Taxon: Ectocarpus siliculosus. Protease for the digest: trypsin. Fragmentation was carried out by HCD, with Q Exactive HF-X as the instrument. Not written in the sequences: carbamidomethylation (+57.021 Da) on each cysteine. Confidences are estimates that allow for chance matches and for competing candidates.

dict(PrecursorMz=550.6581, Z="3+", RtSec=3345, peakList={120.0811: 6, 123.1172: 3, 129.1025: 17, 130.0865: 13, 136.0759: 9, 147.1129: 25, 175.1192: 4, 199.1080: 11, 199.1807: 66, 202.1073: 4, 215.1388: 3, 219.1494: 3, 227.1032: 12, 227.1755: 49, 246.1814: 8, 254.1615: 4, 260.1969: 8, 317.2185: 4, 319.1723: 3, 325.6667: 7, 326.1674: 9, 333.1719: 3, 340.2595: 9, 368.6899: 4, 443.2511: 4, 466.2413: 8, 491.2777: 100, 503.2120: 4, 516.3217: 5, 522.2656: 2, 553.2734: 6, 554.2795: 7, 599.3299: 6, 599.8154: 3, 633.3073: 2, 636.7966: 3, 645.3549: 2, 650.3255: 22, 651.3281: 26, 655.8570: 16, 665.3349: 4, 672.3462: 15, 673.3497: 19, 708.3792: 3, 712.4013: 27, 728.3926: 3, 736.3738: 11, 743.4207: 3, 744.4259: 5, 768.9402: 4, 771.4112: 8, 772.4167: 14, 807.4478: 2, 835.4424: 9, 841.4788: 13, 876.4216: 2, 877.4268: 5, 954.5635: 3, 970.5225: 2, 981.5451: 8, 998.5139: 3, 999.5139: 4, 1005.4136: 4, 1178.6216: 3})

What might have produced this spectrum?
LLIITDPRPDAQAVK, 99%

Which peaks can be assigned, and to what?
129.1025: y1-H2O
130.0865: y1-NH3
147.1129: y1
199.1807: a2
215.1388: IT internal
227.1755: b2
246.1814: y2
254.1615: PR internal
317.2185: y3
340.2595: b3
443.2511: IITD internal
466.2413: DPRP internal
491.2777: y9²⁺
655.8570: y12²⁺
665.3349: PRPDAQ internal
712.4013: y13²⁺
728.3926: y7
743.4207: b14-H2O²⁺
768.9402: y14²⁺
981.5451: y9

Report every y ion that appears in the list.
y1, y2, y3, y7, y9, y12, y13 and y14.

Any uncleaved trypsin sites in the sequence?
No.